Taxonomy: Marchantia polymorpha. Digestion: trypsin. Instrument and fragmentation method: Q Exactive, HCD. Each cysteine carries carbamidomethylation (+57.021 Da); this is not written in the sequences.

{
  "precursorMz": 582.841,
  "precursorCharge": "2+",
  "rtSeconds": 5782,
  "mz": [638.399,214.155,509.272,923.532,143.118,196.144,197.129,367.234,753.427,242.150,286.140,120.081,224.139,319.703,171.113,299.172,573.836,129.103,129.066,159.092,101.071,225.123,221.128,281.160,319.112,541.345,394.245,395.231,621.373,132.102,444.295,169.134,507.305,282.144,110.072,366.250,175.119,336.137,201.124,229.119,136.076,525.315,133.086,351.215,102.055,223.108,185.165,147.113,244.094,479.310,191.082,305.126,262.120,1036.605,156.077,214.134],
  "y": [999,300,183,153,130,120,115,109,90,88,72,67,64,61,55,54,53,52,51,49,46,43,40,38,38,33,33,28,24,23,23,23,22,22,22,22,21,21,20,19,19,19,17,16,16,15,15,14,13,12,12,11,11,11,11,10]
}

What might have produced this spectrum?
QIGIDPPRGVL
Estimated confidence: 99%

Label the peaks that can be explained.
101.071 a1, 132.102 y1, 143.118 internal IG-CO, 171.113 internal IG, 201.124 internal ID-CO, 214.155 a2, 224.139 b2-H2O, 225.123 b2-NH3, 229.119 internal ID, 242.150 b2, 281.160 b3-H2O, 282.144 b3-NH3, 286.140 internal GID, 299.172 b3, 319.703 y6 2+, 351.215 internal PPR, 394.245 b4-H2O, 395.231 b4-NH3, 444.295 y4, 507.305 internal PPRGV, 509.272 b5-H2O, 541.345 y5, 573.836 parent-H2O 2+, 621.373 y6-NH3, 638.399 y6, 753.427 y7, 923.532 y9

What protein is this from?
26S proteasome regulatory subunit 6B homolog (AXG93_3310s1180, A0A176W110), residues 190 to 200.

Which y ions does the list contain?
y1, y4, y5, y6, y7 and y9.